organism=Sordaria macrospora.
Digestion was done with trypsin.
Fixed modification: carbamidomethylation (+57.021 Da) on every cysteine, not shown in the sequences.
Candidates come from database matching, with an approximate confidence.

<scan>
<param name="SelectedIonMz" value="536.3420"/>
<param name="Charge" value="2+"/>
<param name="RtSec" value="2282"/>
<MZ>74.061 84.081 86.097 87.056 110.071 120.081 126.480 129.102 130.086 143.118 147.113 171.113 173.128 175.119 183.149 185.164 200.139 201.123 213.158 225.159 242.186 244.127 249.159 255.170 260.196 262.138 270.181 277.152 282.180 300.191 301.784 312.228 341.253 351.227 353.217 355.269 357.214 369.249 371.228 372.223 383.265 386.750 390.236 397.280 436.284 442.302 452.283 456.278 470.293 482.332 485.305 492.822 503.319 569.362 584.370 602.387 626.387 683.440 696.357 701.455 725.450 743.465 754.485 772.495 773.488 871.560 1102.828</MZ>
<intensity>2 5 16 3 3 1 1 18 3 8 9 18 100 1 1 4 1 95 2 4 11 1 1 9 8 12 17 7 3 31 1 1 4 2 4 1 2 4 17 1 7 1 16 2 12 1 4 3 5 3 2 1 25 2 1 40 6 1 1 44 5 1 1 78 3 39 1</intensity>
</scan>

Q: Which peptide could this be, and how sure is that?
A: SLVAVVLKDK
Confidence: very high, 99%

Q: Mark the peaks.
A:
| m/z | ion |
|---|---|
| 173.128 | a2 |
| 201.123 | b2 |
| 772.495 | y7 |
| 701.455 | y6 |
| 602.387 | y5 |
| 871.560 | y8 |
| 300.191 | b3 |
| 503.319 | y4 |
| 129.102 | y1-H2O |
| 171.113 | int. VA |
| 270.181 | int. VAV |
| 371.228 | b4 |
| 86.097 | immonium L/I |
| 390.236 | y3 |
| 436.284 | y8++ |
| 262.138 | y2 |
| 242.186 | int. LK |
| 147.113 | y1 |
| 143.118 | int. VA-CO |
| 383.265 | int. LVAV |
| 470.293 | b5 |
| 84.081 | immonium K-NH3 |
| 452.283 | b5-H2O |
| 353.217 | b4-H2O |
| 185.164 | int. LV-CO |
| 369.249 | int. VAVV |
| 341.253 | int. VLK |
| 130.086 | y1-NH3 |
| 456.278 | int. VLKD |
| 282.180 | b3-H2O |
| 213.158 | int. LV |
| 485.305 | y4-H2O |
| 357.214 | int. LKD |
| 351.227 | y6++ |
| 569.362 | b6 |
| 754.485 | y7-H2O |
| 312.228 | int. VVL |
| 244.127 | y2-H2O |
| 584.370 | y5-H2O |
| 372.223 | y3-H2O |
| 386.750 | y7++ |
| 492.822 | y9++ |
| 442.302 | a5 |
| 683.440 | y6-H2O |

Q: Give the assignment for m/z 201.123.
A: Peak m/z 201.123 -> b2: the first 2 residues (SL), charge 1+.